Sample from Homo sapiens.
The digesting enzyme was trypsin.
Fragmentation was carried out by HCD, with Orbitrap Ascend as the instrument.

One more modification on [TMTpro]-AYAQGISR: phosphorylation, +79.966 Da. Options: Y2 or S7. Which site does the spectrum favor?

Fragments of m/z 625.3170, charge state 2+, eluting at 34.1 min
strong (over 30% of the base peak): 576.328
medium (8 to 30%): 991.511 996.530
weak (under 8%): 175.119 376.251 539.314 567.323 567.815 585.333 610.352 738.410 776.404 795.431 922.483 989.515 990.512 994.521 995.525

Ion(s) b3 at 610.352, b4 at 738.410 and b5 at 795.431: match for S7, no match for Y2. The modification is placed on S7, which gives [TMTpro]-AYAQGIS[Phospho]R.

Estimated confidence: 0.99
Peak assignments:
- 175.119: y1
- 376.251: b1
- 539.314: b2
- 610.352: b3
- 738.410: b4
- 795.431: b5
- 776.404: y7-H3PO4
- 576.328: p-H3PO4^2+